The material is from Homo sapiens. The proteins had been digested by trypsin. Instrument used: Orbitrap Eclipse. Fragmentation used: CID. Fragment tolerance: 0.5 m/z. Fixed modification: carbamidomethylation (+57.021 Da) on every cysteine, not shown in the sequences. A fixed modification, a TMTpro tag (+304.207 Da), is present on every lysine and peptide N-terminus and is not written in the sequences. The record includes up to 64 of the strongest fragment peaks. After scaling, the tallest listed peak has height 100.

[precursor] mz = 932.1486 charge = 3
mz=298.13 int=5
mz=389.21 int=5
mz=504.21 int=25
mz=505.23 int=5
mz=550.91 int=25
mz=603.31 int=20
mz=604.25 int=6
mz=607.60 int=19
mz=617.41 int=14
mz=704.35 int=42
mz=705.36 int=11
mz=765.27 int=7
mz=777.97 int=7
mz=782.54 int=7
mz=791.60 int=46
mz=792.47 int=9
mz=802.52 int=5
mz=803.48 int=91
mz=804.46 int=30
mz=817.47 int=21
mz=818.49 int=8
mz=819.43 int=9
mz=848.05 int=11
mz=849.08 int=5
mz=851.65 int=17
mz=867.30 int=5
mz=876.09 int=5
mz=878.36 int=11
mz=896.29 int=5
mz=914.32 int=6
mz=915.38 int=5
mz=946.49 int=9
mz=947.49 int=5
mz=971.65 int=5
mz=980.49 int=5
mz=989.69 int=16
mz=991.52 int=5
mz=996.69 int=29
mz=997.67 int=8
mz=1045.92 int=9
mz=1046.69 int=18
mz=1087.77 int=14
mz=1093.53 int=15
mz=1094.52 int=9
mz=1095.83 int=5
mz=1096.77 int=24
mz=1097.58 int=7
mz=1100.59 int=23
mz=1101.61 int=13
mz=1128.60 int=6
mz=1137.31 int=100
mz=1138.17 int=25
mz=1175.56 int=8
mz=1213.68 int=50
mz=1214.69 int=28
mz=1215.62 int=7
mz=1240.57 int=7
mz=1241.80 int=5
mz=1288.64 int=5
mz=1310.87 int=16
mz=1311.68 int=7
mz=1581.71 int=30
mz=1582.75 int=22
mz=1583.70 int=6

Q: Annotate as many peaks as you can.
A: 389.21 [y3 +DVR]; 504.21 [y4 +D]; 603.31 [y5 +V]; 704.35 [y6 +T]; 817.47 [y7 +L]; 946.49 [y8 +E]; 1093.53 [y9 +F]; 1240.57 [y10 +F]; 1581.71 [y13 +PDE]; 791.60 [y13++]; 848.05 [y14++ +L]; 996.69 [y17++ +PAE]; 617.41 [b3 +LQA]; 803.48 [b4 +W]; 971.65 [b6 +PA]; 1100.59 [b7 +E]; 550.91 [b7++]; 1213.68 [b8 +L]; 777.97 [b11++ +PDE]; 851.65 [b12++ +F]; 989.69 [b14++ +FE]; 1045.92 [b15++ +L]; 1096.77 [b16++ +T]; 782.54 [y13-H2O++]; 980.49 [b14-H2O++]; 1087.77 [b16-H2O++]; 1137.31 [b17-H2O++]; 1310.87 [b20++ or b9]; 505.23 [y4 M+1]; 604.25 [y5 M+1]; 705.36 [y6 M+1]; 804.46 [b4 M+1]; 818.49 [y7 M+1]; 947.49 [y8 M+1]; 1094.52 [y9 M+1]; 1101.61 [b7 M+1]; 1214.69 [b8 M+1]; 1582.75 [y13 M+1]

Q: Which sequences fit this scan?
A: LQAWPAELPDEFFELTVDDVR
Estimated confidence: near certain, 99%

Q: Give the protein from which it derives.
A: Tether containing UBX domain for GLUT4 (ASPSCR1, Q9BZE9), residues 333 to 353.

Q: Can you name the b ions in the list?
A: b3, b4, b6, b7, b8, b11, b12, b14, b15 and b16.